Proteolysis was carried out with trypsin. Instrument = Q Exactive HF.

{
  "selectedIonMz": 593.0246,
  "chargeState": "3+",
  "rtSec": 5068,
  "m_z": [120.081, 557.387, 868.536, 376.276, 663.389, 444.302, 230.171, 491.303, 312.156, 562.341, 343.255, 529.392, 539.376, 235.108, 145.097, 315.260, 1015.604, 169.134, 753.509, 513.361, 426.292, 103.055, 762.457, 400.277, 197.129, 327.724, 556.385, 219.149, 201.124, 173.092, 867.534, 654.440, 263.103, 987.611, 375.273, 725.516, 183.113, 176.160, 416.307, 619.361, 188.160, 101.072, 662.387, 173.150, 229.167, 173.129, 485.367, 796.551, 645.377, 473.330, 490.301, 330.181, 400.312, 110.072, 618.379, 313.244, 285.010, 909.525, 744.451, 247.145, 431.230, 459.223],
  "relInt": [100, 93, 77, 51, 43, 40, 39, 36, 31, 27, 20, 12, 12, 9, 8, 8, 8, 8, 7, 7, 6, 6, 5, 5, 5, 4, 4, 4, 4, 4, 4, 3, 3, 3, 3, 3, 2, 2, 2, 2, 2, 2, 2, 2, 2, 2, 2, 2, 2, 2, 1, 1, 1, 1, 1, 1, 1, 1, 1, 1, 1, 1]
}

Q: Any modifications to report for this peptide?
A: Yes, report a TMT 6/10/11-plex tag on the N-terminus and a TMT 6/10/11-plex tag on K12.

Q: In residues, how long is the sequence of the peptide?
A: Its length is 12 residues.

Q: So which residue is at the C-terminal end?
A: Residue: lysine (K).

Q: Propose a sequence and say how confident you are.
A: [+229.1629]-ITLPVDFVTADK[+229.1629] (0.99)

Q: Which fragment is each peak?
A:
376.28  y1
491.30  y2
562.34  y3
663.39  y4
762.46  y5
909.53  y6
343.26  b1
444.30  b2
557.39  b3
654.44  b4
753.51  b5
868.54  b6
1015.60  b7
645.38  y4-H2O
744.45  y5-H2O
426.29  b2-H2O
539.38  b3-H2O
315.26  a1
416.31  a2
529.39  a3
725.52  a5
987.61  a7
145.10  int. TA-CO
169.13  int. PV-CO
173.09  int. TA
173.13  int. VT-CO
183.11  int. VT-H2O
197.13  int. PV
201.12  int. VT
219.15  int. FV-CO
235.11  int. DF-CO
247.15  int. FV
263.10  int. DF
312.16  int. PVD
459.22  int. PVDF
120.08  immonium F
230.17  cleaved tag

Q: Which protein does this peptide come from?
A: Phosphoglycerate kinase 1 (Pgk1, P09411), residues 280 to 291.